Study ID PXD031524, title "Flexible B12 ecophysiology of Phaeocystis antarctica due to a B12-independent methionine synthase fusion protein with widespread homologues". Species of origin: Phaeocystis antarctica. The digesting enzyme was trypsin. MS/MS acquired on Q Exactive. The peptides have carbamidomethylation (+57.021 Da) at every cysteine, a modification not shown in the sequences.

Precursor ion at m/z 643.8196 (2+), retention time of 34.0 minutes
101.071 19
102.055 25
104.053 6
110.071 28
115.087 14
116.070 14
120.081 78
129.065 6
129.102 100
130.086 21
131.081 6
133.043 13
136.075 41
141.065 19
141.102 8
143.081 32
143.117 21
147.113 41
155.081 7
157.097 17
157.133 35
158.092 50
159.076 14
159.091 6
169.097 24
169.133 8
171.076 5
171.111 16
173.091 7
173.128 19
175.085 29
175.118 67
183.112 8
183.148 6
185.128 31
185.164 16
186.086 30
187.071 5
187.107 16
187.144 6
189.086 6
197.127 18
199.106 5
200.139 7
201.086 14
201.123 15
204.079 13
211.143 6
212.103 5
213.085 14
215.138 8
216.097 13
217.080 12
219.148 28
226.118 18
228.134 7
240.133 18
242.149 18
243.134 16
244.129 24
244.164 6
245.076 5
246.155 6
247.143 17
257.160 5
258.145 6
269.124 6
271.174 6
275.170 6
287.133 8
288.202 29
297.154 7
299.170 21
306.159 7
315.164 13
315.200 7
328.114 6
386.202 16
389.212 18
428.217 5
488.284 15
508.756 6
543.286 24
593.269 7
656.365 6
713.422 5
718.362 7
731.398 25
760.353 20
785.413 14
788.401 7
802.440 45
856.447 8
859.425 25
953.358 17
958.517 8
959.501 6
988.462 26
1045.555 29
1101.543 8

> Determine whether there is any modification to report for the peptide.
No modification to report.

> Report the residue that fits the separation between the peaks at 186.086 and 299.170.
For a gap of 113.084, the match is leucine or isoleucine (L/I), with residue mass 113.084.

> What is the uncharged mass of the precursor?
Take the m/z, subtract 1.00728, multiply what remains by 2, and you get 1285.625 Da.

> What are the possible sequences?
NALEVQDNDIR - high

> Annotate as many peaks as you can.
y1 175.118, y2 288.202, y6 760.353, y7 859.425, y8 988.462, y9 1101.543, b2 186.086, b3 299.170, b4 428.217, y3-NH3 386.202, a2 158.092, a3 271.174, immonium Q 101.071, immonium E 102.055

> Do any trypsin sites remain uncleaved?
No, none.

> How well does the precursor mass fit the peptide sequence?
The expected m/z is 643.8204, making the error -1.2 ppm.

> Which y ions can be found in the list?
y1, y2, y6, y7, y8 and y9.

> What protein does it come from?
ATP synthase subunit beta (PANT1444_LOCUS20575, A0A7S0I4T9), residues 52 to 62.